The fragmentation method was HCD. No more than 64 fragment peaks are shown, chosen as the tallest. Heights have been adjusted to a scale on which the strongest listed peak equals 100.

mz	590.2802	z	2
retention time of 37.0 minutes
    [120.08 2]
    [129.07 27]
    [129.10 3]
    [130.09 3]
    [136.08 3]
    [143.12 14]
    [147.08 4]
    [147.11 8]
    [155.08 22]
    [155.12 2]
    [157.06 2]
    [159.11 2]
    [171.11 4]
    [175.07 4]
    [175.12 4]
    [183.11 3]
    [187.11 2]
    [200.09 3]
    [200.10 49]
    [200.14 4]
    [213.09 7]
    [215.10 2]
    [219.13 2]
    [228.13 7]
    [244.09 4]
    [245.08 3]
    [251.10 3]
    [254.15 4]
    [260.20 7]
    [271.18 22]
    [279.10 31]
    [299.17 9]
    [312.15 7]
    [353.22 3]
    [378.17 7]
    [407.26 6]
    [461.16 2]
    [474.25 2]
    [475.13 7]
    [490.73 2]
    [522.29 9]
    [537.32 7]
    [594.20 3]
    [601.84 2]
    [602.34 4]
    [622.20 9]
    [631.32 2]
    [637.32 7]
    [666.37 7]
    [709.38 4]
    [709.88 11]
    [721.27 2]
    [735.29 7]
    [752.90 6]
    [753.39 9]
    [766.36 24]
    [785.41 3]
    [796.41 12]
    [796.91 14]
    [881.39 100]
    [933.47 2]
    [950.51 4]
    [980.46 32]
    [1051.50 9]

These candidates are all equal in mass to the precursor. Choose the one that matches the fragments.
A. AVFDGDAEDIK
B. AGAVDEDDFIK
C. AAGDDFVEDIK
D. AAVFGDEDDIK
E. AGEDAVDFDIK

Answer: B
Matched b and y ions stand at 3 for A, 13 for B, 5 for C, 2 for D and 6 for E.

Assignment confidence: very strong, 99%
Interpreted peaks: 120.08 is imm F; 129.07 is b2; 129.10 is y1-H2O; 130.09 is y1-NH3; 143.12 is internal AV-CO; 147.11 is y1; 171.11 is internal AV; 187.11 is internal VD-CO; 200.10 is b3; 215.10 is internal VD; 228.13 is internal GAV; 245.08 is internal DE; 260.20 is y2; 271.18 is a4; 299.17 is b4; 407.26 is y3; 475.13 is internal DEDD; 490.73 is y8++; 522.29 is y4; 637.32 is y5; 766.36 is y6; 881.39 is y7; 980.46 is y8; 1051.50 is y9